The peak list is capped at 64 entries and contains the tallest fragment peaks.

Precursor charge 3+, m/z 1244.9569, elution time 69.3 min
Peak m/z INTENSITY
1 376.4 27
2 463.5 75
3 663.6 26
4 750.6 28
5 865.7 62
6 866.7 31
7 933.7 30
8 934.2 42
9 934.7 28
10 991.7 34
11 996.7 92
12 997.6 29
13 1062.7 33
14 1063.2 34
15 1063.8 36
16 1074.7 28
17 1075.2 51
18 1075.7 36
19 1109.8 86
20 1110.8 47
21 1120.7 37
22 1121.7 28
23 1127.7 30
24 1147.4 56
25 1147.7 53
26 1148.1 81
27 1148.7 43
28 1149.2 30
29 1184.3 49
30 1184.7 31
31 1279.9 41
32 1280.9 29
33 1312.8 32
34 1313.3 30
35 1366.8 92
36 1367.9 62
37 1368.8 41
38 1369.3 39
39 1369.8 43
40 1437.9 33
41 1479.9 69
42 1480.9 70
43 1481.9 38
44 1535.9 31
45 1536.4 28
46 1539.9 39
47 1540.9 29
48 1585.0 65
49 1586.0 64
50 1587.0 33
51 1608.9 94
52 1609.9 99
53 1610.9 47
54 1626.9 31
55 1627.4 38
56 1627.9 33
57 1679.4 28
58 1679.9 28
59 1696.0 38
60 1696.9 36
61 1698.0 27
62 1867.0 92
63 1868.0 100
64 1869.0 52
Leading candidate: (+229.16)-TTTSEELEDMLESGN(+0.98)PAIFASGIIMDSSISK(+229.16)
Assignment confidence: moderate
Not ruled out: (+229.16)-TTTSEELEDMLESGNPAIFASGIIMDSSISK(+229.16) via the M+1 peak - very low
Source protein: Syntaxin-1A (Stx1a, O35526)
Position in protein: 159-189
Annotation under the best match: 376.4 (y1) | 463.5 (y2) | 663.6 (y4) | 750.6 (y5) | 865.7 (y6) | 866.7 (y6+i) | 933.7 (y16(2+)) | 991.7 (b7) | 996.7 (y7) | 997.6 (y7+i) | 1063.2 (y19(2+)) | 1075.2 (b18(2+)) | 1109.8 (y8) | 1110.8 (y8+i) | 1120.7 (b8) | 1121.7 (b8+i) | 1127.7 (y20(2+)) | 1184.3 (y21(2+) or b20(2+)) | 1279.9 (y10) | 1280.9 (y10+i) | 1312.8 (b23(2+)) | 1366.8 (y11 or b10) | 1369.3 (b24(2+)) | 1437.9 (y12) | 1479.9 (b11) | 1480.9 (b11+i) | 1535.9 (b27(2+)) | 1585.0 (y13) | 1586.0 (y13+i) | 1608.9 (b12) | 1609.9 (b12+i) | 1626.9 (b29-H2O(2+)) | 1679.4 (b30(2+)) | 1696.0 (b13) | 1696.9 (b13+i)

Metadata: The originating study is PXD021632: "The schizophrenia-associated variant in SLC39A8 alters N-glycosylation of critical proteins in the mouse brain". The sample material stems from Mus musculus. The study asks whether the schizophrenia-associated A391T variant of the manganese transporter SLC39A8 changes protein N-glycosylation in the brain, using homozygous knock-in mice compared with wild type. Cortex N-glycopeptides from several mice were enriched, TMT-labelled, pooled and fractionated by high-pH reversed phase. These runs are fractions of one multiplexed pool. The peptides come from proteins digested with trypsin. Instrument: Orbitrap Fusion Lumos; fragmentation: CID. Fragment masses are of low resolution, good to about 0.5 m/z.